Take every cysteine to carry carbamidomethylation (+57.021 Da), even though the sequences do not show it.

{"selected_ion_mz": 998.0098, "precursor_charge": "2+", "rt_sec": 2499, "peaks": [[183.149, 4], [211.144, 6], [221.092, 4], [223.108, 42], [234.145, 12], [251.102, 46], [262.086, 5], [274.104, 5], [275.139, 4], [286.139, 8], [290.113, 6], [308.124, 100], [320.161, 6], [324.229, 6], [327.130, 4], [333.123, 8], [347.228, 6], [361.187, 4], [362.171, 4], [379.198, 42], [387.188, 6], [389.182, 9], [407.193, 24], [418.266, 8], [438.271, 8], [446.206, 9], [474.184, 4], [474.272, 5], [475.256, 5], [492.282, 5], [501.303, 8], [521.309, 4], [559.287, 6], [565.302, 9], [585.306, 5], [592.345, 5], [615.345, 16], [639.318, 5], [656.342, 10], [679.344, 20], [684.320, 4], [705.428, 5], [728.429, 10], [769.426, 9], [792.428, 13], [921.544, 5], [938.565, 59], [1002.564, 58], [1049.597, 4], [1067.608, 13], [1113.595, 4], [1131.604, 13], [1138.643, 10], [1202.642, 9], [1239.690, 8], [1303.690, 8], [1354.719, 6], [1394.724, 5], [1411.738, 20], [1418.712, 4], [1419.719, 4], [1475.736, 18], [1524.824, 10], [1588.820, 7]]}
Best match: SYGVLGDTAEPLLNM(ox)AISK
Certainty: 99%
Elemental formula: C87H143N21O30S
Calculated mass: 1994.0030 Da
Precursor mass error: +1.0 ppm
Bond coverage: 15 of 18
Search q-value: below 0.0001
Protein match: Peptidase S41, subfamily S41A unassigned peptidases (Fjoh_0093, A5FNT1)
Protein's organism: Flavobacterium johnsoniae
Observed mass: 1994.005 Da
Stretches of unproven order: S1-Y2, P11-L12, S18-K19
Peak assignments: 183.149 is PL-28 internal, 211.144 is PL internal, 221.092 is YG internal, 223.108 is a(2), 234.145 is y(2), 251.102 is b(2), 262.086 is NM(ox) internal, 274.104 is GDT internal, 286.139 is LGD internal, 290.113 is b(3)-18, 308.124 is b(3), 320.161 is YGV internal, 324.229 is PLL internal, 333.123 is NM(ox)A internal, 347.228 is y(3), 379.198 is a(4), 387.188 is LGDT internal, 389.182 is b(4)-18, 407.193 is b(4), 418.266 is y(4), 438.271 is PLLN internal, 446.206 is LNM(ox)A internal, 501.303 is y(5)-64, 559.287 is b(6)-18, 565.302 is y(5), 585.306 is PLLNM(ox) internal, 615.345 is y(6)-64, 656.342 is PLLNM(ox)A internal, 679.344 is y(6), 728.429 is y(7)-64, 792.428 is y(7), 938.565 is y(9)-64, 1002.564 is y(9), 1067.608 is y(10)-64, 1113.595 is y(10)-18, 1131.604 is y(10), 1138.643 is y(11)-64, 1202.642 is y(11), 1239.690 is y(12)-64, 1303.690 is y(12), 1354.719 is y(13)-64, 1411.738 is y(14)-64, 1418.712 is y(13), 1419.719 is y(13) 13C, 1475.736 is y(14), 1524.824 is y(15)-64, 1588.820 is y(15)

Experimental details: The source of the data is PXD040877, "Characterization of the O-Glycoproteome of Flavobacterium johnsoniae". The analysed material came from Flavobacterium johnsoniae UW101. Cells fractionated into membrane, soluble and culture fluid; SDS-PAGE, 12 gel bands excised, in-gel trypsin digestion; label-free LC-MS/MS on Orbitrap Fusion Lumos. Experimental condition: strain: UW101; extract: SDS-PAGE gel bands, trypsin digest. Digestion: trypsin. Mass spectrometer used: Orbitrap Fusion Lumos.